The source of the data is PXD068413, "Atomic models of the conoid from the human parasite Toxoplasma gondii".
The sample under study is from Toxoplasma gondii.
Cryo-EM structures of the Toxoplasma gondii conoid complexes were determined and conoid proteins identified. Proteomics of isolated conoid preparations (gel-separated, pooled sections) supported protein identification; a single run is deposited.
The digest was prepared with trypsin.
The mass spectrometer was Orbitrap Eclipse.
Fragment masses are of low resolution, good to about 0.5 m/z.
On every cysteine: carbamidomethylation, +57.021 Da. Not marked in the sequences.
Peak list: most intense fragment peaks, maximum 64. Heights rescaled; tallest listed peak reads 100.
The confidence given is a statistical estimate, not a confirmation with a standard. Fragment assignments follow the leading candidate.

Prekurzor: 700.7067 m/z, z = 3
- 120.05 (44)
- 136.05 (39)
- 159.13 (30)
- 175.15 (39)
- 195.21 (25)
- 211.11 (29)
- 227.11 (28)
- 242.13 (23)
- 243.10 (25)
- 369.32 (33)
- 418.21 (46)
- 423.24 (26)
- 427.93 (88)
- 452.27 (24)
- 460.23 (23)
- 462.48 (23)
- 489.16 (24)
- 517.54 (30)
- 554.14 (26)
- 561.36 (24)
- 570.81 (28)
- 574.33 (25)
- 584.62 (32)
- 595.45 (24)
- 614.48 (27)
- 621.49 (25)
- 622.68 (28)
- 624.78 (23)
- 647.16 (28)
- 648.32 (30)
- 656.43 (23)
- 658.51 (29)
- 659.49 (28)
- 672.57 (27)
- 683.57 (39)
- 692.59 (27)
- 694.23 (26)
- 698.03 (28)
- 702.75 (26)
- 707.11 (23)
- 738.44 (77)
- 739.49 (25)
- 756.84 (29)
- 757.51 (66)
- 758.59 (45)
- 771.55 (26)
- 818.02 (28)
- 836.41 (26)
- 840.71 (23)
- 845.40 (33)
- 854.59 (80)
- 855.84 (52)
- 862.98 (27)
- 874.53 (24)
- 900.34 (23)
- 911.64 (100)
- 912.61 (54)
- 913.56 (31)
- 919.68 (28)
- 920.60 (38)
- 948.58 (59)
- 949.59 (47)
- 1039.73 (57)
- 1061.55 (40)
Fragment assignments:
immonium W: 159.13
y1: 175.15
b7(2+): 418.21
b4: 423.24
y7(2+): 427.93
y3: 460.23
y4: 561.36
b10(2+): 595.45
b12(2+): 672.57
b6: 738.44
y6: 757.51
y7: 854.59
y8: 911.64
y8 isotope: 912.61
b8: 948.58
y9: 1039.73
b9: 1061.55
Call: VDHAWEPLLQGPPVTVWR (prob. 0.99)
PTMs: none
Chemical formula: C99H146N26O25
Calculated mass: 2099.0952 Da
Mass error: +1.4 ppm
Bond coverage: 11 of 17
Source protein: START domain-containing protein (TGME49_228130, S8G6G5)
Measured neutral mass: 2099.098 Da
Order not shown by the fragments: V1-A4, W5-E6, P13-V14, V16-W17